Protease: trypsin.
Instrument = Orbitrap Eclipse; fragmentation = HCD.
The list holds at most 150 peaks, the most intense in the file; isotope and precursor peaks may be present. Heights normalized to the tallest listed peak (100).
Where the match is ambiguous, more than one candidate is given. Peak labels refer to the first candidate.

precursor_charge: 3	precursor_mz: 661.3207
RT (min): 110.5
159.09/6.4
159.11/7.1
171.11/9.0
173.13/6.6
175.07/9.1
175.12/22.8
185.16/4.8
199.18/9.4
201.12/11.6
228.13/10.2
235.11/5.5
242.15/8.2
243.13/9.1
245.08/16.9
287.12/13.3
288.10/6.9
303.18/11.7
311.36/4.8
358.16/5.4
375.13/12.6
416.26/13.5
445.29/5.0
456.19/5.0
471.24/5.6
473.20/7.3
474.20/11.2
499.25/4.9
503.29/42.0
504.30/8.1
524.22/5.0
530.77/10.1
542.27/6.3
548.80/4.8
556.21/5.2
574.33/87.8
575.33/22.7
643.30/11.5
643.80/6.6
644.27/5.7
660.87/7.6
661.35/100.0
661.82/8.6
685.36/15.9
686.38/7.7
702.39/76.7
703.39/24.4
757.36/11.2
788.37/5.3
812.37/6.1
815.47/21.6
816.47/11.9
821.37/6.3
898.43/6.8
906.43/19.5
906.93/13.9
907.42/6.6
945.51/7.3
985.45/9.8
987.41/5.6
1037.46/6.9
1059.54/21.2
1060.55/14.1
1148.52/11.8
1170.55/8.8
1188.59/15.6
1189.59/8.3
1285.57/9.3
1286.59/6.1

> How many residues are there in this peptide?
17 residues.

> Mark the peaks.
287.12 is y2+, 473.20 is y3+, 643.30 is y5+, 985.45 is y8+, 1148.52 is y9+, 1285.57 is y10+, 821.37 is y13++, 906.43 is y15++, 171.11 is b2+, 228.13 is b3+, 499.25 is b9++, 812.37 is y13-H2O++, 159.09 is imm W, 906.93 is y15++ isotope, 1286.59 is y10+ isotope

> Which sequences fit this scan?
GIGIENIHYLNDGLWHM, very high
Further peaks fit a co-eluting peptide: SSMSVTSLEDELQASIQR, charge 3, m/z 660.99; its peaks: 175.07 is b2+, 175.12 is y1+, 303.18 is y2+, 416.26 is y3+, 503.29 is y4+, 574.33 is y5+, 702.39 is y6+, 815.47 is y7+, 1059.54 is y9+, 1188.59 is y10+